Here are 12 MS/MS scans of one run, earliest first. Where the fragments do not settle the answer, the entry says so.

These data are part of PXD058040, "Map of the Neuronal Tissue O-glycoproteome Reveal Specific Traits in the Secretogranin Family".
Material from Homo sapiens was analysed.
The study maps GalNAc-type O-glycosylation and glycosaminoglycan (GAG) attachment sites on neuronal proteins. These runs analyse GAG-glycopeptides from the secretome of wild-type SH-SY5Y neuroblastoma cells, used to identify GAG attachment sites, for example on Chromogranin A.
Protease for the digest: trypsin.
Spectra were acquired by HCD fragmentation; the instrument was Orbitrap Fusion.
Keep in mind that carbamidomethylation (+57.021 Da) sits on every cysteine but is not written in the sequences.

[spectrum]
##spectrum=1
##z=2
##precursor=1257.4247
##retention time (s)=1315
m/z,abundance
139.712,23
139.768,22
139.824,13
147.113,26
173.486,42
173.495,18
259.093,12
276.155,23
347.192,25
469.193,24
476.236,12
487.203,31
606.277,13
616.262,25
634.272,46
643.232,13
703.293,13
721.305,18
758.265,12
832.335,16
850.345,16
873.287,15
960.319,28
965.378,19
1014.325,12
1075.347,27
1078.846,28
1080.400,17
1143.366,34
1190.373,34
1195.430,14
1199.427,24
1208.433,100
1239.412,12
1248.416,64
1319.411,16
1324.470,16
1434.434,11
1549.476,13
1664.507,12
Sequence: EVEEFSEDDDEDDSDDS(ph)EAEK (prob. 98%)
Mods: phosphorylation on S17
Monoisotopic mass: 2512.8286 Da
Precursor mass error: +2.5 ppm
Cleavages seen: 19 of 20
Protein match: WW domain-binding protein 11 (WBP11, Q9Y2W2)
Marked peaks: 147.113: y1; 259.093: internal-EE; 276.155: y2; 347.192: y3; 469.193: b4-H2O; 476.236: y4; 487.203: b4; 606.277: a5; 616.262: b5-H2O; 634.272: b5; 643.232: y5; 703.293: b6-H2O; 721.305: b6; 758.265: y6; 832.335: b7-H2O; 850.345: b7; 873.287: y7; 960.319: y8; 965.378: b8; 1014.325: y17++; 1075.347: y9; 1078.846: y18++; 1080.400: b9; 1143.366: y19++; 1190.373: y10; 1195.430: b10; 1208.433: parent-H3PO4++; 1248.416: parent-H2O++; 1319.411: y11; 1324.470: b11; 1434.434: y12; 1549.476: y13; 1664.507: y14

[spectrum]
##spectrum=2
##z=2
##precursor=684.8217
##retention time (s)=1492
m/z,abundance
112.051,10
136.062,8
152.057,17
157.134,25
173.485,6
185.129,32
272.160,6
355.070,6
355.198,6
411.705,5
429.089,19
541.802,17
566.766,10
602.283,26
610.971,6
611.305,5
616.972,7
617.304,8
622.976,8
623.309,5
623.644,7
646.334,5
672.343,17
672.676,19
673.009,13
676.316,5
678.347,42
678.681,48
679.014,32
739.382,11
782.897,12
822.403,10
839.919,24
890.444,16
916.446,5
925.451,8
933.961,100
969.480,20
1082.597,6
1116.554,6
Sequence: VCHAHPTLSEAF (prob. 55%)
Marked peaks: 566.766: b10++; 602.283: b11++; 676.316: parent-NH3++; 916.446: b8

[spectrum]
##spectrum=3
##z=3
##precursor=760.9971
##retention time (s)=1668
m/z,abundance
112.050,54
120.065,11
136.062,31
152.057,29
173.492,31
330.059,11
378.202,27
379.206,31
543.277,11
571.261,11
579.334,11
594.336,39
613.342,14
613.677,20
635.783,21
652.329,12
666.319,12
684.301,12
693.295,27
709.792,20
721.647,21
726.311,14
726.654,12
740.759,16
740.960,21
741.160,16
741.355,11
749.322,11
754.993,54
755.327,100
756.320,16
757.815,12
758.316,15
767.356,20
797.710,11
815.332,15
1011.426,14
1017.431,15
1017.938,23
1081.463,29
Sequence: IYHLPDAESDEDEDFKEQT (prob. 90%)
Mods: none
Monoisotopic mass: 2279.9706 Da
Precursor mass error: -0.5 ppm
Cleavages seen: 7 of 18
Protein match: Septin-2 (SEPTIN2, Q15019)
Marked peaks: 120.065: y1; 571.261: b10++; 635.783: b11++; 652.329: y5; 693.295: b12++; 754.993: parent-H2O+++; 755.327: parent-NH3+++; 757.815: b13++; 758.316: b13++ 13C; 767.356: y6; 815.332: b14++; 1011.426: y8; 1017.431: b17++; 1017.938: b17++ 13C; 1081.463: b18++

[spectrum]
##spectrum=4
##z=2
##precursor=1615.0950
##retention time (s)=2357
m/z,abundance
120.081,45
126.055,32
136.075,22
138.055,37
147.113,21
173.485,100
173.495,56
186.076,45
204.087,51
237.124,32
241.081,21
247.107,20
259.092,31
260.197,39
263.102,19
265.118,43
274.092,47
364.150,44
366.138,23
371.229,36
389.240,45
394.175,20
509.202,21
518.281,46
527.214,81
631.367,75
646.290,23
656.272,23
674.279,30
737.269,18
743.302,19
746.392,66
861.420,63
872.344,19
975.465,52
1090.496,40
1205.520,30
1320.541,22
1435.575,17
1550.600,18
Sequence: YTFDFSEEEDDDADDDDDDNN(deam)DLEELK (prob. 95%)
Mods: deamidation on N21
Monoisotopic mass: 3228.1698 Da
Precursor mass error: +1.7 ppm
Cleavages seen: 16 of 26
Protein match: DNA topoisomerase 2-beta (TOP2B, Q02880)
Marked peaks: 120.081: imm. F; 136.075: imm. Y; 147.113: y1; 237.124: a2; 241.081: internal-EE-H2O; 247.107: b2-H2O; 259.092: internal-EE; 260.197: y2; 263.102: internal-FD; 265.118: b2; 364.150: internal-TFD; 371.229: y3-H2O; 389.240: y3; 394.175: b3-H2O; 509.202: b4-H2O; 518.281: y4; 527.214: b4; 631.367: y5; 646.290: a5; 656.272: b5-H2O; 674.279: b5; 743.302: b6-H2O; 746.392: y6; 861.420: y7; 872.344: b7-H2O; 975.465: y8; 1090.496: y9; 1205.520: y10; 1320.541: y11; 1435.575: y12; 1550.600: y13

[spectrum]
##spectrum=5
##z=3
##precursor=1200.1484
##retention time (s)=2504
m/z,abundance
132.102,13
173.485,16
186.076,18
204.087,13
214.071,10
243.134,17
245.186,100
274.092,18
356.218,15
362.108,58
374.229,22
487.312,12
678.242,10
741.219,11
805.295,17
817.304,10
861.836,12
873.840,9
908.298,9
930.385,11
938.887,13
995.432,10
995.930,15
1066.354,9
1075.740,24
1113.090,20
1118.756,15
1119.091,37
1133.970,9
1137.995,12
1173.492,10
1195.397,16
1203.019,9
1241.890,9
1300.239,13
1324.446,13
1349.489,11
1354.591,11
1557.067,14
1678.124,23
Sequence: M(ox)ESEGGADDSAEEGDLLDDDDNEDRGDDQLELI (prob. 90%)
Mods: oxidation on M1
Monoisotopic mass: 3597.4180 Da
Precursor mass error: +1.5 ppm
Cleavages seen: 11 of 32
Protein match: Heterogeneous nuclear ribonucleoproteins C1/C2 (HNRNPC, P07910)
Marked peaks: 132.102: y1; 245.186: y2; 356.218: y3-H2O; 374.229: y3; 487.312: y4; 678.242: b7; 908.298: b9; 938.887: y16++; 995.432: y17++; 995.930: y17++ 13C; 1066.354: b11; 1137.995: y20++; 1195.397: b12; 1324.446: b13

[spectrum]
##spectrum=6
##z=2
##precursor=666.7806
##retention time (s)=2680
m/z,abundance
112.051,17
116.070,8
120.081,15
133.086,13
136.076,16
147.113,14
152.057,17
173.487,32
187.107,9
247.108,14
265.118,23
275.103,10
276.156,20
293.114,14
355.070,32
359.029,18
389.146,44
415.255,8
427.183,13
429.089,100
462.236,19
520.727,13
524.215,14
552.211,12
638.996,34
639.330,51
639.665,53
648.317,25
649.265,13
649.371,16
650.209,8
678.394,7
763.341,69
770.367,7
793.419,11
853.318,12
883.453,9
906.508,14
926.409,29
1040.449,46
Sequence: EYNYDWWEK (prob. 99%)
Mods: none
Monoisotopic mass: 1331.5459 Da
Precursor mass error: +0.6 ppm
Cleavages seen: 7 of 8
Protein match: Secretogranin-1 (CHGB, P05060)
Marked peaks: 136.076: imm. Y; 147.113: y1; 265.118: a2; 275.103: b2-H2O; 276.156: y2; 293.114: b2; 389.146: b3-H2O; 462.236: y3; 520.727: y7++; 552.211: b4-H2O; 648.317: y4; 763.341: y5; 853.318: b6-H2O; 926.409: y6; 1040.449: y7

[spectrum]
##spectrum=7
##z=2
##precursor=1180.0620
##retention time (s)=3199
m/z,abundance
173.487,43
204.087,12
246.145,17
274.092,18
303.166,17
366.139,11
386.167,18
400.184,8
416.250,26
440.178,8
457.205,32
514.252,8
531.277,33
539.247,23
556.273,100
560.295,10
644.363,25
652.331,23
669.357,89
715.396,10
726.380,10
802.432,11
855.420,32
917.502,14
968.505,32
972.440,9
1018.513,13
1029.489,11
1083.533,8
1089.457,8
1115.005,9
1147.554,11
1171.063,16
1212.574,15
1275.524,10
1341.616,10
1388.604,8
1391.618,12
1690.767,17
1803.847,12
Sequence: GDNVAVIGEIDEETDSALDLGNI (prob. 99%)
Mods: none
Monoisotopic mass: 2358.1074 Da
Precursor mass error: +0.8 ppm
Cleavages seen: 17 of 22
Protein match: U6 snRNA-associated Sm-like protein LSm8 (LSM8, O95777)
Marked peaks: 246.145: y2; 303.166: y3; 386.167: b4; 400.184: internal-DNVA; 416.250: y4; 440.178: b5-NH3; 457.205: b5; 514.252: y5-NH3; 531.277: y5; 539.247: b6-NH3; 556.273: b6; 644.363: y6; 652.331: b7-NH3; 669.357: b7; 715.396: y7; 726.380: b8; 802.432: y8; 855.420: b9; 968.505: b10; 1018.513: y10; 1083.533: b11; 1147.554: y11; 1171.063: parent-H2O++; 1212.574: b12; 1341.616: b13; 1391.618: y13; 1690.767: y16; 1803.847: y17

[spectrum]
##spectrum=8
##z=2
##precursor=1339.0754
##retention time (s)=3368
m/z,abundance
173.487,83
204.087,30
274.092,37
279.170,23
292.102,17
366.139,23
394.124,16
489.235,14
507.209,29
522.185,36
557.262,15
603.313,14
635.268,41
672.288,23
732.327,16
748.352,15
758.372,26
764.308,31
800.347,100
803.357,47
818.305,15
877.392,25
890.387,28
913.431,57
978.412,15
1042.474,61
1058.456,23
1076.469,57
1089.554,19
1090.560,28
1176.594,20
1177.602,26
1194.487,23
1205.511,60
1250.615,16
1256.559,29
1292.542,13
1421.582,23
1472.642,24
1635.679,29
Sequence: DLPYDQASWESEDVEIQDYDLF (prob. 99%)
Mods: none
Monoisotopic mass: 2676.1391 Da
Precursor mass error: -1.1 ppm
Cleavages seen: 14 of 21
Protein match: Chromodomain-helicase-DNA-binding protein 4 (CHD4, Q14839)
Marked peaks: 279.170: y2; 394.124: internal-DYD; 489.235: b4; 507.209: internal-DYDL; 522.185: internal-QDYD; 557.262: y4; 672.288: y5; 732.327: b6; 800.347: y6; 803.357: b7; 890.387: b8; 913.431: y7; 1042.474: y8; 1058.456: b9-H2O; 1076.469: b9; 1205.511: b10; 1256.559: y10; 1292.542: b11; 1421.582: b12; 1472.642: y12; 1635.679: b14

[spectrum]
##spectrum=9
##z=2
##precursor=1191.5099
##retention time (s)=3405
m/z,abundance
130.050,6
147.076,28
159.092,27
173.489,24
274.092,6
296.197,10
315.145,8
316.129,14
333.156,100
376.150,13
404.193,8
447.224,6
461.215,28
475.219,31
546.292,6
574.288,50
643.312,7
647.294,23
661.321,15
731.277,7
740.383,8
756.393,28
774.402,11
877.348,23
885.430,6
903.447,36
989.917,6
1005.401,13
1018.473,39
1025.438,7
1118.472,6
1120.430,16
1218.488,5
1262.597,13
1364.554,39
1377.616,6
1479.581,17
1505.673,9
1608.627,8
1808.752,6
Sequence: DYPVVSIEDPFDQDDWGAWQ (prob. 99%)
Mods: none
Monoisotopic mass: 2381.0124 Da
Precursor mass error: -3.0 ppm
Cleavages seen: 15 of 19
Protein match: Alpha-enolase (ENO1, P06733)
Marked peaks: 130.050: y1-NH3; 147.076: y1; 159.092: imm. W; 296.197: internal-PVV; 315.145: y2-H2O; 316.129: y2-NH3; 333.156: y2; 376.150: b3; 404.193: y3; 447.224: a4; 461.215: y4; 475.219: b4; 546.292: a5; 574.288: b5; 643.312: b6-H2O; 647.294: y5; 661.321: b6; 756.393: b7-H2O; 774.402: b7; 877.348: y7; 885.430: b8-H2O; 903.447: b8; 1005.401: y8; 1018.473: b9; 1120.430: y9; 1262.597: b11; 1364.554: y11; 1377.616: b12; 1479.581: y12; 1505.673: b13; 1608.627: y13; 1808.752: y15

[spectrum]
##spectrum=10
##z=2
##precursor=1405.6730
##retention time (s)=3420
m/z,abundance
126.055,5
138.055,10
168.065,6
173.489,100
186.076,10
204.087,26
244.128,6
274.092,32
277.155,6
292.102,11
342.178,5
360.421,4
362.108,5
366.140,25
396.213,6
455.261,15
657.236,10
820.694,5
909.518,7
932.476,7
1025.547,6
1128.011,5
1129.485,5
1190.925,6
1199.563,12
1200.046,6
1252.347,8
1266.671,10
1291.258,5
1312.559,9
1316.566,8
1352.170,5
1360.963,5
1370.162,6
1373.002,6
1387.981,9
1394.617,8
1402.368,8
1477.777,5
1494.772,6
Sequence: NNIILNNLDLEDINDFGDDGSLYIT (prob. 90%)
Mods: none
Monoisotopic mass: 2809.3294 Da
Precursor mass error: +0.7 ppm
Cleavages seen: 6 of 24
Protein match: Follistatin-related protein 5 (FSTL5, Q8N475)
Marked peaks: 342.178: b3; 396.213: y3; 455.261: b4; 909.518: b8; 1266.671: b11; 1316.566: y12; 1494.772: b13

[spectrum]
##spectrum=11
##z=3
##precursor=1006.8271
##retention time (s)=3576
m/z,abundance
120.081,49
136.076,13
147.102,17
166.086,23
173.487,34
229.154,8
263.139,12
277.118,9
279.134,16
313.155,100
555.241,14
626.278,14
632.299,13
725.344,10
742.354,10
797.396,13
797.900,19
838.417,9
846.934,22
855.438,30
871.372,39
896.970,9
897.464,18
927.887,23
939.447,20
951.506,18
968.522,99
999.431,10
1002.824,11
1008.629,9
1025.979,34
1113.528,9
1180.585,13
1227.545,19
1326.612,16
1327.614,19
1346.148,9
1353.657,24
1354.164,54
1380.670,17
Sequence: LIADAWNAIPDNLDAVVDLQGGGHSYFF (prob. 90%)
Mods: none
Monoisotopic mass: 3017.4559 Da
Precursor mass error: +1.2 ppm
Cleavages seen: 8 of 27
Protein match: 72 kDa type IV collagenase (MMP2, P08253)
Marked peaks: 120.081: imm. F; 136.076: imm. Y; 166.086: y1; 313.155: y2; 555.241: internal-PDNLD; 626.278: internal-PDNLDA; 838.417: b8-NH3; 855.438: b8; 871.372: y8; 968.522: b9; 999.431: y9; 1025.979: y19++; 1227.545: y11; 1326.612: y12; 1327.614: y12 13C; 1353.657: b26++; 1354.164: b26++ 13C

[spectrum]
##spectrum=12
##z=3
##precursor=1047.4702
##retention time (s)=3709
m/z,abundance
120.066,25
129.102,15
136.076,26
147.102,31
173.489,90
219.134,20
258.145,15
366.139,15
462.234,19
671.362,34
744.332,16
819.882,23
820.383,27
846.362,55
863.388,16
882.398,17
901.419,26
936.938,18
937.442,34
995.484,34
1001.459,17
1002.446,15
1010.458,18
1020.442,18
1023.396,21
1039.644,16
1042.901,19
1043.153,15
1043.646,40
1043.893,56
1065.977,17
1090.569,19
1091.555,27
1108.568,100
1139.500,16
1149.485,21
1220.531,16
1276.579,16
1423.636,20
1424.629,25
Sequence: SGTIFDNFLITNDEAYAEEFGNETWGVT (prob. 90%)
Mods: none
Monoisotopic mass: 3139.3935 Da
Precursor mass error: -1.5 ppm
Cleavages seen: 9 of 27
Protein match: Calreticulin (CALR, P27797)
Marked peaks: 120.066: y1; 136.076: imm. Y; 219.134: y2; 258.145: y3-H2O; 462.234: y4; 846.362: y8-NH3; 863.388: y8; 882.398: b8; 995.484: b9; 1010.458: y9; 1108.568: b10; 1139.500: y10